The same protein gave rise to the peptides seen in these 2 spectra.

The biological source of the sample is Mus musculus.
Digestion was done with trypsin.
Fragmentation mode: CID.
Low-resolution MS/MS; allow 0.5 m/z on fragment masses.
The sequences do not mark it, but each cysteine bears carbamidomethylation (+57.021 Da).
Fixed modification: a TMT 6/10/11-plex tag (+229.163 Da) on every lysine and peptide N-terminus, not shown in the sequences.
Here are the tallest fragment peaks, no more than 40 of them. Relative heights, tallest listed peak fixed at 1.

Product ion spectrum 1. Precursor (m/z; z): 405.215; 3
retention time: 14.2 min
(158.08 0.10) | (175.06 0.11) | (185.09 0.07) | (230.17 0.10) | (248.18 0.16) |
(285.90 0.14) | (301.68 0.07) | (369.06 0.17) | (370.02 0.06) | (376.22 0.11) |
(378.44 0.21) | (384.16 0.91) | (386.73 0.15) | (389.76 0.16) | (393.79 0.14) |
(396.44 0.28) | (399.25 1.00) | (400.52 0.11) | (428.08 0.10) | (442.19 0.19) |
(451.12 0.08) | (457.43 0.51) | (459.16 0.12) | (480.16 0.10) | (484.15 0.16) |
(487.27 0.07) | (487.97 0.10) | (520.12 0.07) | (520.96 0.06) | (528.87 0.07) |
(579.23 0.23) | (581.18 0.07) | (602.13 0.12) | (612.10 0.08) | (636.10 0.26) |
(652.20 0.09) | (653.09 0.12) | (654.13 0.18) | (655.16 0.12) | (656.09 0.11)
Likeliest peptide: VLCQDGHR (99%)
Peak annotations:
* 175.06 = y1
* 369.06 = y3
* 185.09 = y3++
* 484.15 = y4
* 612.10 = y5
* 386.73 = y6++
* 442.19 = b2
* 301.68 = b3++
* 520.12 = b7++
* 399.25 = precursor-H2O+++

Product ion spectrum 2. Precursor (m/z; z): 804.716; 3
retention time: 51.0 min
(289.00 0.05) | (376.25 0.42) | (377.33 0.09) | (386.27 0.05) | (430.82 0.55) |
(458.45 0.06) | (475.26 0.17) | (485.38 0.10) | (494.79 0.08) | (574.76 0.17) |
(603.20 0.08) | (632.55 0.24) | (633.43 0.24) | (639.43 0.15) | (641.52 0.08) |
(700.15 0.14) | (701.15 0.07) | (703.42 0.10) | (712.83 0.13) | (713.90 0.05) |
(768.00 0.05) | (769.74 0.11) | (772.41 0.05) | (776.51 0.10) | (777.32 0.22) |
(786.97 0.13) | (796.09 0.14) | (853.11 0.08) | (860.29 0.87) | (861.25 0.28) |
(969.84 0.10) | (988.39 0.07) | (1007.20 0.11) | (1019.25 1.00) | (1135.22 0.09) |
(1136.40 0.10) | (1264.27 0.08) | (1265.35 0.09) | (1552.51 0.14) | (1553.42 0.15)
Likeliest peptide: CPNVCFQECQPCQVK (99%)
Peak annotations:
* 376.25 = y1
* 475.26 = y2
* 603.20 = y3
* 988.39 = y6
* 494.79 = y6++
* 574.76 = y7++
* 639.43 = y8++
* 703.42 = y9++
* 700.15 = b4
* 1007.20 = b6
* 1135.22 = b7
* 1264.27 = b8
* 632.55 = b8++
* 712.83 = b9++
* 969.84 = b13++
* 1019.25 = b14++
* 430.82 = y5++ or b5++
* 776.51 = b10++ or y10++
* 860.29 = y5 or b5
* 1552.51 = b10 or y10
* 377.33 = y1 M+1
* 701.15 = b4 M+1

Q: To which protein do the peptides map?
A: NFX1-type zinc finger-containing protein 1 (Znfx1, Q8R151).